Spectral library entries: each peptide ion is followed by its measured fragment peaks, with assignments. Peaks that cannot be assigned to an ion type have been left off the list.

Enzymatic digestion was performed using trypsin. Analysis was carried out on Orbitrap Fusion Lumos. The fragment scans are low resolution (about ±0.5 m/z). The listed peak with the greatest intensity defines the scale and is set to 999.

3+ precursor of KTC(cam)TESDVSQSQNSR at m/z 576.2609
157.1	50	y_1-18
175.1	117	y_1
213.0	43	b_2-17
230.0	62	b_2
244.1	100	y_2-18
262.1	162	y_2
296.2	58	y_5(2+)
359.2	109	y_3-17
376.1	111	y_3
404.0	123	y_7(2+)
461.1	312	b_8(2+)
504.3	274	y_4
591.3	758	y_5
620.2	82	b_5
702.3	120	y_6-17
707.2	193	b_6
719.3	469	y_6
806.3	603	y_7
822.3	999	b_7
823.2	60	b_7+i
921.3	93	b_8
Estimated probability: 0.99

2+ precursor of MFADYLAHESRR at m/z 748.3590
120.1	87	immonium F
136.0	64	immonium Y
157.1	24	y_1-18
175.1	290	y_1
251.1	398	a_2
279.2	250	b_2
332.2	25	b_3-18
350.2	78	b_3
378.2	58	y_6(2+)
418.4	149	y_3
434.7	86	y_7(2+)
465.1	154	b_4
516.3	999	y_8(2+)
530.2	90	y_4-17
573.8	120	y_9(2+)
628.3	40	b_5
667.3	134	y_5-17
682.8	85	y_11(2+)
738.3	233	y_6-17
739.6	348	precursor-18(2+)
755.4	76	y_6
794.4	47	b_7-18
812.3	31	b_7
851.5	77	y_7-17
868.5	48	y_7
Estimated probability: 0.99

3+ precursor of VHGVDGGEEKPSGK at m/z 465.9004
110.1	504	immonium H
129.1	999	y_1-18
147.1	178	y_1
187.1	112	y_2-17
204.1	155	y_2
209.1	336	a_2
237.1	558	b_2
259.1	91	y_7(3+) or y_5(2+)
291.2	140	y_3
294.2	99	b_3
370.2	146	y_4-18
388.2	802	y_4
432.9	446	y_13(3+)
444.8	99	y_9(2+)
502.3	211	y_10(2+)
508.2	80	b_5
516.3	240	y_5
565.3	138	b_6
580.3	314	y_12(2+)
627.3	121	y_6-18
645.3	240	y_6
646.2	44	y_6+i
751.4	82	b_8
831.4	103	y_8
880.4	64	b_9
888.5	110	y_9
Estimated probability: 0.99

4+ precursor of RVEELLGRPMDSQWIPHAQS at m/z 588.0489
110.2	105	immonium H
159.1	659	immonium W
217.1	102	y_2-17
385.1	116	b_3
442.2	214	y_4
477.4	109	b_8(2+)
514.2	348	b_4
515.3	102	b_4+i
522.2	126	y_5-17
539.2	823	y_5
540.2	261	y_5+i
627.3	335	b_5
628.3	92	b_5+i
649.1	999	b_11(2+)
652.2	151	y_6
683.5	167	b_12-18(2+)
692.3	383	b_12(2+)
747.5	130	b_13-18(2+)
756.3	461	b_13(2+)
838.4	100	y_7
849.4	203	b_14(2+)
906.4	91	b_15(2+)
Estimated probability: 0.99